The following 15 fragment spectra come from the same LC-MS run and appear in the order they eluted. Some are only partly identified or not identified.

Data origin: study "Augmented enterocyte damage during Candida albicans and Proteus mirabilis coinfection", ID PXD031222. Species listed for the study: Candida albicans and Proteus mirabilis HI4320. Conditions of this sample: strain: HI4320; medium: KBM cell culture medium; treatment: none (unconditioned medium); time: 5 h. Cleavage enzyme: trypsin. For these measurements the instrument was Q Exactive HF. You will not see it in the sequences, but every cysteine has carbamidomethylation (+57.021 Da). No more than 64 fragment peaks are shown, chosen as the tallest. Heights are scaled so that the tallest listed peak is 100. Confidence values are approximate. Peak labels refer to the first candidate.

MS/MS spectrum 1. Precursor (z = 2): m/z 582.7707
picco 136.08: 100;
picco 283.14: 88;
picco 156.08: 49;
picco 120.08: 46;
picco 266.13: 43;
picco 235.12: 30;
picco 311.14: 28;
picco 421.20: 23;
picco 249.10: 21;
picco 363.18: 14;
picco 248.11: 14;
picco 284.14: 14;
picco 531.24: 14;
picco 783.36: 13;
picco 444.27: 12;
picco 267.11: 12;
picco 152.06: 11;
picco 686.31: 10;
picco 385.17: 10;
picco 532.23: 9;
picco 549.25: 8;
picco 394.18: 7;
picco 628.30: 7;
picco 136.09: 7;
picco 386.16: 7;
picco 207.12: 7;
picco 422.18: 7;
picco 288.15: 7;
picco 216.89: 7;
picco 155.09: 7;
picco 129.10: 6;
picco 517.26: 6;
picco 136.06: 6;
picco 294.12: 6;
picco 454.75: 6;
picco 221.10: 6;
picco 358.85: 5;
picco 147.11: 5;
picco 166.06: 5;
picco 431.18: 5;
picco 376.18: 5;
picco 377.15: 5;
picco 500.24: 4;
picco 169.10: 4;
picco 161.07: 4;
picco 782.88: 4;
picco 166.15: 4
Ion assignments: none made
Best hit: no confident match
Precursor neutral mass: 1163.527 Da

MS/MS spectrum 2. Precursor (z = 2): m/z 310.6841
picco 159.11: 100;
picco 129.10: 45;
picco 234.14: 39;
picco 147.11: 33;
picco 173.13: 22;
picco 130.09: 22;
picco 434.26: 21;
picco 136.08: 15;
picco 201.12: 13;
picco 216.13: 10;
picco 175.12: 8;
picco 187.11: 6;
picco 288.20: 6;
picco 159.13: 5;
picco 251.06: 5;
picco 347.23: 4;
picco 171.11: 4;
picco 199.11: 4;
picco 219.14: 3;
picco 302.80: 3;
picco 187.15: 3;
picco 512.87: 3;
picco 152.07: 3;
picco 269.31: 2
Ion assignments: none made
Best hit: unknown
Precursor neutral mass: 619.354 Da

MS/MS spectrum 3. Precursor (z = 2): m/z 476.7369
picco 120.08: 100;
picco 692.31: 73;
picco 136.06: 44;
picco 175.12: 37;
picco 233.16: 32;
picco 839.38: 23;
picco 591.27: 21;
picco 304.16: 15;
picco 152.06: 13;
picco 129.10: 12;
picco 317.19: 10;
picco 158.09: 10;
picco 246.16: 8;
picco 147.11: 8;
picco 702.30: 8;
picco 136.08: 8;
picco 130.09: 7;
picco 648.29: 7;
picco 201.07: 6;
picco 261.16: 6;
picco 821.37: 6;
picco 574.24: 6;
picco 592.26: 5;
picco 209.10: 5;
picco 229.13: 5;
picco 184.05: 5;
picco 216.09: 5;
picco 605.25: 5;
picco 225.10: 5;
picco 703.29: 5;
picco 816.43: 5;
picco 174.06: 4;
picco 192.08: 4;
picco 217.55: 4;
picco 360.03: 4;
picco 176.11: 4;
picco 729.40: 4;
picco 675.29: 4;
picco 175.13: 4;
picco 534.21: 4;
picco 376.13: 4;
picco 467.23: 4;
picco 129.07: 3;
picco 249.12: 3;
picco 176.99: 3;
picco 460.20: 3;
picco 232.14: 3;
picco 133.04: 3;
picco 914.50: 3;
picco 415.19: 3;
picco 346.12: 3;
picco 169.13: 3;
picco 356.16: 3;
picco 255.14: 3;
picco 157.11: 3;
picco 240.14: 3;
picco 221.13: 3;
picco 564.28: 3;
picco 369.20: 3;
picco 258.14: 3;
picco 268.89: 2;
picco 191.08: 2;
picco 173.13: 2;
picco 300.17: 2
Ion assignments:
- 175.12: y1 +R
- 246.16: y2 +A
- 317.19: y3 +A
- 591.27: y5 +NC
- 692.31: y6 +T
- 839.38: y7 +F
- 261.16: b2 +IF
- 157.11: y1-H2O
- 158.09: y1-NH3
- 229.13: y2-NH3
- 300.17: y3-NH3
- 460.20: y4-NH3
- 574.24: y5-NH3
- 675.29: y6-NH3
- 821.37: y7-H2O
- 233.16: a2
- 221.13: int. FT-CO
- 249.12: int. FT
- 346.12: int. NCA
- 376.13: int. TNC
- 120.08: imm. F
- 133.04: imm. C(cam)
Best hit: IFTNCAAR (confidence 0.90)
Precursor neutral mass: 951.459 Da

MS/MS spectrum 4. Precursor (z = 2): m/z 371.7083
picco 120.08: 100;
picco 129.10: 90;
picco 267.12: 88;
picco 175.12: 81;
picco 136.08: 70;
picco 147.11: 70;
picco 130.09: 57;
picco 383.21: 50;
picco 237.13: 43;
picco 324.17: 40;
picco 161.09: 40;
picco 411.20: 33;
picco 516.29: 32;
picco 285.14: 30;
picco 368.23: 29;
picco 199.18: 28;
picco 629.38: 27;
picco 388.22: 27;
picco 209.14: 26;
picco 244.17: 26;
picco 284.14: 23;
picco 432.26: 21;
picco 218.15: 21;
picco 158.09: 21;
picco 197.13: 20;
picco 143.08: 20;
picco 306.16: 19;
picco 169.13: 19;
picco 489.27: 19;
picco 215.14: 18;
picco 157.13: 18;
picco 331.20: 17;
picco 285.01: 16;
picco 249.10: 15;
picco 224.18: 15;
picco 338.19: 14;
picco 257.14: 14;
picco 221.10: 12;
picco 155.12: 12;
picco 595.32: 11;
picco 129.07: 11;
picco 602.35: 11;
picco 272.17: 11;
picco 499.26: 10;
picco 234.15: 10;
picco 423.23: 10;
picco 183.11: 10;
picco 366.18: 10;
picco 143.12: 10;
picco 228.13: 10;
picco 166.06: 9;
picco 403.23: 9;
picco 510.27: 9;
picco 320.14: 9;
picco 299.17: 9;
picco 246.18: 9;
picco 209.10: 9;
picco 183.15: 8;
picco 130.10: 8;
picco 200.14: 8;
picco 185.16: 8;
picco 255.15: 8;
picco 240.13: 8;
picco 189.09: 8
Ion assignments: none made
Best hit: no confident match
Precursor neutral mass: 741.402 Da

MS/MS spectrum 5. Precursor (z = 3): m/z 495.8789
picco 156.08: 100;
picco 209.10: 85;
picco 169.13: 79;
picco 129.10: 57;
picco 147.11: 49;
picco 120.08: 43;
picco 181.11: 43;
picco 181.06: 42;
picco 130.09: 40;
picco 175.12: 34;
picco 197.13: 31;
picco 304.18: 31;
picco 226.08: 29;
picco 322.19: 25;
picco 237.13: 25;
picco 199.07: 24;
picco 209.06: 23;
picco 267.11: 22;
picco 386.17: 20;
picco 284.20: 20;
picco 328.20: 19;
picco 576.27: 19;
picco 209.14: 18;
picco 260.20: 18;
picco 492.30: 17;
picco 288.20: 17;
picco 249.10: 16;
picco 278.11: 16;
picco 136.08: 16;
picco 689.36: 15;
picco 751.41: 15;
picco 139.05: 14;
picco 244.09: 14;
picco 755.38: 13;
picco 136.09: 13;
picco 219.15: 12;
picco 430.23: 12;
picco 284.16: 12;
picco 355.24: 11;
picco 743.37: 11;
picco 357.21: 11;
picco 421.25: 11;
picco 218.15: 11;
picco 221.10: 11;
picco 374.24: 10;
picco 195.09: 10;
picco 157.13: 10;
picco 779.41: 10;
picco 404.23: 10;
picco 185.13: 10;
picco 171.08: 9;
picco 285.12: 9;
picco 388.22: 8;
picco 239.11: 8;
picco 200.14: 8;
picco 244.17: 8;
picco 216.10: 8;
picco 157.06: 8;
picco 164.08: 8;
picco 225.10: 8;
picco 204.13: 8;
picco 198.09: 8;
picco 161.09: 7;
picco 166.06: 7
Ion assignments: none made
Best hit: no confident match
Precursor neutral mass: 1484.615 Da

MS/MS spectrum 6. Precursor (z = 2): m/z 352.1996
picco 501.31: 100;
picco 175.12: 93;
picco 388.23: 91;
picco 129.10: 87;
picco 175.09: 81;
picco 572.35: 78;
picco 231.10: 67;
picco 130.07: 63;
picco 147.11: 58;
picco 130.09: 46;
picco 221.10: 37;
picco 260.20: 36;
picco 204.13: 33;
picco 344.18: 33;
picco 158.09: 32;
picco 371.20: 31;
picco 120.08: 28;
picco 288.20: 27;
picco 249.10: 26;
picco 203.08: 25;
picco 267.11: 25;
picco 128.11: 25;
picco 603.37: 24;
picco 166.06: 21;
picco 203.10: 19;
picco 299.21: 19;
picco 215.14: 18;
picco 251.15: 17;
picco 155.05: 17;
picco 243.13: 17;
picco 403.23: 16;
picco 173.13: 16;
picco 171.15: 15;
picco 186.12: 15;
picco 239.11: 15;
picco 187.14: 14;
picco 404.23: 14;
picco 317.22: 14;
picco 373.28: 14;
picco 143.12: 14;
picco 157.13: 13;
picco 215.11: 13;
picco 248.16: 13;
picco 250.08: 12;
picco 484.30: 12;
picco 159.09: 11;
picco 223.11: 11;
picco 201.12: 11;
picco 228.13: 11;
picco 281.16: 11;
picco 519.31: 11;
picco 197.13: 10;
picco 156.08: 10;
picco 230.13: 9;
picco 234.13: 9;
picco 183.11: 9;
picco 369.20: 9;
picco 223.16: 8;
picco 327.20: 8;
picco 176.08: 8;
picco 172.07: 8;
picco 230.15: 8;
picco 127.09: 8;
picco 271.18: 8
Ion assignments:
- 175.12: y1 +R
- 388.23: y4 +GGV
- 501.31: y5 +L
- 572.35: y6 +A
- 203.08: b2 +MA
- 158.09: y1-NH3
- 371.20: y4-NH3
- 175.09: a2
- 228.13: int. LGG
- 327.20: int. LGGV
Best hit: MALGGVR (confidence 0.60)
Precursor neutral mass: 702.385 Da

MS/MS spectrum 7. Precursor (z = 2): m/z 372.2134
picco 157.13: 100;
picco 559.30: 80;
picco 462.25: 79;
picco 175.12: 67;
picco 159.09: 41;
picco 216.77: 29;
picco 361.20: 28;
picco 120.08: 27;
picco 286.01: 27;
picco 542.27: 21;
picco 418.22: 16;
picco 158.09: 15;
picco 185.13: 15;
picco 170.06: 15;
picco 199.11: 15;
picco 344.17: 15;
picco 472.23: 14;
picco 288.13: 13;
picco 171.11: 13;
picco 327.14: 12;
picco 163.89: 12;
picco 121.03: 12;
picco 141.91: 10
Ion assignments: none made
Best hit: no reliable match
Precursor neutral mass: 742.412 Da

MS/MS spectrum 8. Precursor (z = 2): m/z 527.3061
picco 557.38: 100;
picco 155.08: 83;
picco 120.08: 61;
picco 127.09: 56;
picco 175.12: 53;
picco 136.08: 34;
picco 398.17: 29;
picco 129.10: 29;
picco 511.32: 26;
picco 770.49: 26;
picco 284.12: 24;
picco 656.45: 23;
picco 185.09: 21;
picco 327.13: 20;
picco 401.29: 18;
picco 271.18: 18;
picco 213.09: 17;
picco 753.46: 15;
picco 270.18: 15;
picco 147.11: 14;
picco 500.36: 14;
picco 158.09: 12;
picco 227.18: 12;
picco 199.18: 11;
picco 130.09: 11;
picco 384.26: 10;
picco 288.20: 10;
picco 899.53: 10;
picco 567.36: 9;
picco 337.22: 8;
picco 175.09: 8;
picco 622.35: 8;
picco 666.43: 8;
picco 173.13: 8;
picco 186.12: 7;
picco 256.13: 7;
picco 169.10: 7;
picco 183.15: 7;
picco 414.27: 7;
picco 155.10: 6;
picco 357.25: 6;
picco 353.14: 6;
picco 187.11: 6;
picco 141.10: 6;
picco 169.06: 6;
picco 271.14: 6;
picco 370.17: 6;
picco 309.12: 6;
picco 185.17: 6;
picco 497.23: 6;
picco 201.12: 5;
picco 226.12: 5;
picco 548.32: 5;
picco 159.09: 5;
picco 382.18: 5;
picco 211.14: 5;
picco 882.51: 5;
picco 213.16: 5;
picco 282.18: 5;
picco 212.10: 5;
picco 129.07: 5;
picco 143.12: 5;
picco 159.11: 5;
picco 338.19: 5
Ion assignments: none made
Best hit: no confident match
Precursor neutral mass: 1052.598 Da

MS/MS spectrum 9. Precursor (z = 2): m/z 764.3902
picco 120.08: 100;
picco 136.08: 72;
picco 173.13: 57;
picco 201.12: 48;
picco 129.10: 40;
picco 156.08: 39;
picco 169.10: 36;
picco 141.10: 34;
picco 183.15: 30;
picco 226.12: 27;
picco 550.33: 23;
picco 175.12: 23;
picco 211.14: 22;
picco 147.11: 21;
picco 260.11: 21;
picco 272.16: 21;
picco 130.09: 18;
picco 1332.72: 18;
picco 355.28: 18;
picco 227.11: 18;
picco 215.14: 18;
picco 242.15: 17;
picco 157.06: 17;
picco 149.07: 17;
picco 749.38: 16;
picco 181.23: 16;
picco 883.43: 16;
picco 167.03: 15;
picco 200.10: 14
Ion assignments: none made
Best hit: none found
Precursor neutral mass: 1526.766 Da

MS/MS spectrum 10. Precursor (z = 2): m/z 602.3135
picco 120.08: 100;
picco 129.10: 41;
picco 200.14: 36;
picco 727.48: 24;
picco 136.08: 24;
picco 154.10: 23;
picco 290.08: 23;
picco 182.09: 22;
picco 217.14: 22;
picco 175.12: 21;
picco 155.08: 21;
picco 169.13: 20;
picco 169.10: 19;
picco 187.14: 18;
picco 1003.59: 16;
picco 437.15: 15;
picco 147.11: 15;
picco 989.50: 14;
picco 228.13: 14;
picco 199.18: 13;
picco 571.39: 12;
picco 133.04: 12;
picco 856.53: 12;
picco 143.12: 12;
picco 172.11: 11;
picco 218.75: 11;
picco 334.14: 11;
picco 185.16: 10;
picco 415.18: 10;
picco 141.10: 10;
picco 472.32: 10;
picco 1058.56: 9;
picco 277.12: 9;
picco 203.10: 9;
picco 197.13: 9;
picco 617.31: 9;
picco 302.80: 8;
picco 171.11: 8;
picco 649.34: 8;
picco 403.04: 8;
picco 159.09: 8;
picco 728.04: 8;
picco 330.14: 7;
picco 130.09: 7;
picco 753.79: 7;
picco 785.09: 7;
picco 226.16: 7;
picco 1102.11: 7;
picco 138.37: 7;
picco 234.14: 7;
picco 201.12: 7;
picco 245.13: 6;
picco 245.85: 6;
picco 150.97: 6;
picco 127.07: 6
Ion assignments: none made
Best hit: unknown
Precursor neutral mass: 1202.612 Da

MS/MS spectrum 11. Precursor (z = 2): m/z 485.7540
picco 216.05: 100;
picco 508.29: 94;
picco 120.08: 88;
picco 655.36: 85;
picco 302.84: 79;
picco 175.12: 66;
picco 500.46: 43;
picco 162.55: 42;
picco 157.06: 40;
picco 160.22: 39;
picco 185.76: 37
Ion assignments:
- 175.12: y1 +R
- 508.29: y4 +SFV
- 655.36: y5 +F
- 120.08: imm. F
Best hit: SDLFSFVR (confidence 0.80)
Precursor neutral mass: 969.493 Da

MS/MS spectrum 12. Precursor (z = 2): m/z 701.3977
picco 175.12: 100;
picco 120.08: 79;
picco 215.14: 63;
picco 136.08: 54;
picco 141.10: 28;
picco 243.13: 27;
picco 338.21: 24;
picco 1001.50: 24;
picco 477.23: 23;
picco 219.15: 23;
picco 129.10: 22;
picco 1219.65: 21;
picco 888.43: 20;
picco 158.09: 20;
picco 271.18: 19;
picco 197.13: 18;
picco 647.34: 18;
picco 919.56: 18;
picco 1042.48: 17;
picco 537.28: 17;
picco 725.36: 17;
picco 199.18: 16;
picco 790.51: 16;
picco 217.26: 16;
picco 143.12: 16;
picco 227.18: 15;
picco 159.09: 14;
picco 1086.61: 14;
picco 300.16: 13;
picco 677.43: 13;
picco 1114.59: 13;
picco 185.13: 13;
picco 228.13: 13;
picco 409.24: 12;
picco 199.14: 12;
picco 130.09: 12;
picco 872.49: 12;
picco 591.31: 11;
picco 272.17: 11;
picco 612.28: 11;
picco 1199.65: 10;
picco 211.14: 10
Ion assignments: none made
Best hit: unknown
Precursor neutral mass: 1400.781 Da

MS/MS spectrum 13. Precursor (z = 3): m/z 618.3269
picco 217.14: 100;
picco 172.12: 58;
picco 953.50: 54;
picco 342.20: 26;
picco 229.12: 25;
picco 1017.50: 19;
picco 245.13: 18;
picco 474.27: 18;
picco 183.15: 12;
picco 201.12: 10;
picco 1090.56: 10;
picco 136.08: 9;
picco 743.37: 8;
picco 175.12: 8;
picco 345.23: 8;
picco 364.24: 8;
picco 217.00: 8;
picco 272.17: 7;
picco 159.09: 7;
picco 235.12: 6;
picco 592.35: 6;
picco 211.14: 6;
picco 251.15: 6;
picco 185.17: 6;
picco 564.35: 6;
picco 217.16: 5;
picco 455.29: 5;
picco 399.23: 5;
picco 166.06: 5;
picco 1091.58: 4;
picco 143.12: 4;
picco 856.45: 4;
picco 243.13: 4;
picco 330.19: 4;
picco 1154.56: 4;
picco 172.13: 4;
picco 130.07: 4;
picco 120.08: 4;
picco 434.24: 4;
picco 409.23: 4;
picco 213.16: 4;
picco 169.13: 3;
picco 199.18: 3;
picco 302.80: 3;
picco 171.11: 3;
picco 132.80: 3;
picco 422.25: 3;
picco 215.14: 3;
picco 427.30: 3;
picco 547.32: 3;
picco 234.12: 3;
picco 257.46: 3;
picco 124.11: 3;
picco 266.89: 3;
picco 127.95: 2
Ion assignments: none made
Best hit: unknown
Precursor neutral mass: 1851.959 Da

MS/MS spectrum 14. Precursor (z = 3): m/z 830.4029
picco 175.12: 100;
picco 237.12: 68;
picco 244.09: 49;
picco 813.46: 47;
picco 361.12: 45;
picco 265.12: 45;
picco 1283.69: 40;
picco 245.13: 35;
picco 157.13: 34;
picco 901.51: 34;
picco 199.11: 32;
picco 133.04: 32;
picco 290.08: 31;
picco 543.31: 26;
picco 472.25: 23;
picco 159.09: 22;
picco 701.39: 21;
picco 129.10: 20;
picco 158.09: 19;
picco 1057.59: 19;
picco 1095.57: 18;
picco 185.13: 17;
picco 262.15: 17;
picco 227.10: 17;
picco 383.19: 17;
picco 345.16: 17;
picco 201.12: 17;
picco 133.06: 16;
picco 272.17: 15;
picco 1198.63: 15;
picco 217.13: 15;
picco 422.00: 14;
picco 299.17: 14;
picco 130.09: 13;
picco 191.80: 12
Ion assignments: none made
Best hit: not identified
Precursor neutral mass: 2488.187 Da

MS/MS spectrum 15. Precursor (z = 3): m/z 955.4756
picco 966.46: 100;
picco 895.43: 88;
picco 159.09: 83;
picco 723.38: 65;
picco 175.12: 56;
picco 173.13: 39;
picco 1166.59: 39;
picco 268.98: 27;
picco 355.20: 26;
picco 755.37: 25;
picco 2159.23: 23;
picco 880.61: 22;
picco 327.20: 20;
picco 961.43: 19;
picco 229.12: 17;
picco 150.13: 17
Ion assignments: none made
Best hit: no confident match
Precursor neutral mass: 2863.405 Da